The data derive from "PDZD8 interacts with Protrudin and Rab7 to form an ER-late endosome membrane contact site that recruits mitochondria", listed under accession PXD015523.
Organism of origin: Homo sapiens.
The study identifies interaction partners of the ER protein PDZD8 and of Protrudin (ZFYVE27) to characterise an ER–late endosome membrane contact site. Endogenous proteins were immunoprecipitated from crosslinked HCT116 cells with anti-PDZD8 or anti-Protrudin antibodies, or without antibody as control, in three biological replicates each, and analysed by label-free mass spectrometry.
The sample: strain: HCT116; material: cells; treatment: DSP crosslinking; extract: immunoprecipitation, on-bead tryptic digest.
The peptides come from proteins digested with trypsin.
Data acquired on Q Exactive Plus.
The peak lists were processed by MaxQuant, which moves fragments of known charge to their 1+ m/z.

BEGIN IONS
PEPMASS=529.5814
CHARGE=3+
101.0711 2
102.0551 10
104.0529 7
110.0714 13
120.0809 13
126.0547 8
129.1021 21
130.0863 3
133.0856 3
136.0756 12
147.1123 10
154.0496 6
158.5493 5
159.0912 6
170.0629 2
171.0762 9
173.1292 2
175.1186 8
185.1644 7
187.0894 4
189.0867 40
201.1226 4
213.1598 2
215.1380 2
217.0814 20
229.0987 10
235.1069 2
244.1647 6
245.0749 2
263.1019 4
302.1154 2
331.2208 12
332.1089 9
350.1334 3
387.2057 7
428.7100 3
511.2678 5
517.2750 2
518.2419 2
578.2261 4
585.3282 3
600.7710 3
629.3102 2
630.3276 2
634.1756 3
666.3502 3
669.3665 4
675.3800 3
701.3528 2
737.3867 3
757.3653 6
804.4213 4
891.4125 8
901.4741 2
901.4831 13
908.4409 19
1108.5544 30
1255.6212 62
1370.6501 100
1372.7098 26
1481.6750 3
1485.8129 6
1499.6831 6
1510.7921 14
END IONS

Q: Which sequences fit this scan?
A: SEDFSLPAYMDRR
Confidence in the match: very high, 99%

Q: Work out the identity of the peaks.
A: 175.1186: y1 +R, 331.2208: y2 +R, 908.4409: y7, 511.2678: y8++ +L, 1108.5544: y9 +S, 1255.6212: y10 +F, 1370.6501: y11 +D, 1499.6831: y12 +E, 217.0814: b2 +SE, 332.1089: b3 +D, 891.4125: y7-NH3, 1481.6750: y12-H2O, 189.0867: a2, 173.1292: internal-SL-CO, 201.1226: internal-SL, 235.1069: internal-FS, 245.0749: internal-ED, 263.1019: internal-DF, 350.1334: internal-DFS, 578.2261: internal-PAYMD, 102.0551: immonium E, 104.0529: immonium M, 120.0809: immonium F, 136.0756: immonium Y

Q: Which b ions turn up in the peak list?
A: b2 and b3.

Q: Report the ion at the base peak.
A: At m/z 1370.6501 the ion is y11, which denotes the last 11 residues (DFSLPAYMDRR), charge 1+.

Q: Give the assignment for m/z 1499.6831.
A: m/z 1499.6831 is labelled y12, which refers to the last 12 residues (EDFSLPAYMDRR), charge 1+.